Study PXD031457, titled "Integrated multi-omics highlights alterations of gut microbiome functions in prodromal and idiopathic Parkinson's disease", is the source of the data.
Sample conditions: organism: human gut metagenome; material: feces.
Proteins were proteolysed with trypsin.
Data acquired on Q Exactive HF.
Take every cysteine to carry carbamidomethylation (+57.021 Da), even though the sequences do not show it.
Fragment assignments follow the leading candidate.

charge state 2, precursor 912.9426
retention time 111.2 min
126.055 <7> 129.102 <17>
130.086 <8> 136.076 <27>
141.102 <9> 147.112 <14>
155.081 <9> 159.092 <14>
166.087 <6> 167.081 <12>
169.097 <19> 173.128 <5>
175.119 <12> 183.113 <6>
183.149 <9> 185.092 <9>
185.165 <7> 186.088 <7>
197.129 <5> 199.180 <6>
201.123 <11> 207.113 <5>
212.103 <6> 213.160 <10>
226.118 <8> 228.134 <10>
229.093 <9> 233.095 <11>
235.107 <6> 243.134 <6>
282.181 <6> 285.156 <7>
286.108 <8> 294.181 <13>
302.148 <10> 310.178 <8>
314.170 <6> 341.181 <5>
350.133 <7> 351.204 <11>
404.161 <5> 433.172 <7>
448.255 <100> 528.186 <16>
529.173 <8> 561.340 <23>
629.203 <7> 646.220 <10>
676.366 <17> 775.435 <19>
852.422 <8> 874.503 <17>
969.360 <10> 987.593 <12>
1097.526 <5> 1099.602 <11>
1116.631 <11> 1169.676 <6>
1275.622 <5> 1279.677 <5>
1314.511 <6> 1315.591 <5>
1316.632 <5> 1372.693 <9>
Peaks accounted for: y_1 147.11, y_2 294.18, y_3 351.20, y_4 448.26, y_5 561.34, y_6 676.37, y_7 775.44, y_8 874.50, y_9 987.59, y_10 1116.63, y_1-H2O 129.10, y_1-NH3 130.09, y_10-NH3 1099.60, b_5-H2O 528.19, b_5-NH3 529.17, a_2 233.10, int(PG) 155.08, int(LV-CO) 185.17, int(LV) 213.16, int(NN) 229.09, int(EL) 243.13, int(PGF) 302.15, int(VVD) 314.17, int(GYE) 350.13, Imm-Y 136.08
Possible identities: {"EMNNGYELVVDLPGFK": 0.99}
Modifications: none
Elemental formula: C82H125N19O26S
Explained intensity: 57%
Bonds covered: 10 of 15
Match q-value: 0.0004
Measured neutral mass: 1823.871 Da